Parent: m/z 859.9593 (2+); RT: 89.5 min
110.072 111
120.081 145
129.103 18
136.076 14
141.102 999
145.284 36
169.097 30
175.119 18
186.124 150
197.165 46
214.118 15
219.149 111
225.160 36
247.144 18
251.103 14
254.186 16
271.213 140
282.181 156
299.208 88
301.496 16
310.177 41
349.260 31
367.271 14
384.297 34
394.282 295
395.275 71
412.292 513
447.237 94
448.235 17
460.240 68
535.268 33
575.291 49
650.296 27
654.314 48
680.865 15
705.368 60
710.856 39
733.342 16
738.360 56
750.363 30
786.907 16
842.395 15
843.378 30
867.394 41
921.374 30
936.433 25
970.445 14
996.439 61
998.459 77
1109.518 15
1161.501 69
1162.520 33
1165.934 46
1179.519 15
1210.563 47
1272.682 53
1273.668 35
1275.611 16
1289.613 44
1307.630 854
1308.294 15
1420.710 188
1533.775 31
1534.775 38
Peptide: K(+57.02)IIPTLEEYQHYK
Estimated confidence: likely
Other contenders: (+57.02)-KIIPTLEEYQHYK (unlikely)
Neutral mass: 1717.904 Da
Peaks accounted for (top candidate):
110.072  imm. H
129.103  y1-H2O+
136.076  imm. Y
271.213  a2+
282.181  b2-NH3+
299.208  b2+
310.177  y2+
384.297  a3+
394.282  b3-H2O+
412.292  b3+
447.237  y3+
575.291  y4+
654.314  y10++
705.368  b11++
710.856  y11++
733.342  internal PTLEEY
738.360  y5+
786.907  b12++
867.394  y6+
996.439  y7+
1109.518  y8+
1210.563  y9+
1272.682  b10+
1289.613  y10-H2O+
1307.630  y10+
1420.710  y11+
1533.775  y12+
1534.775  y12+ isotope

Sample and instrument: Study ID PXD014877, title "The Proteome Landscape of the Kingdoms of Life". Conditions of this sample: organism: Gallus gallus; fraction: high-pH fraction 7. Peptides were produced with trypsin as the protease. These are HCD spectra acquired on Q Exactive.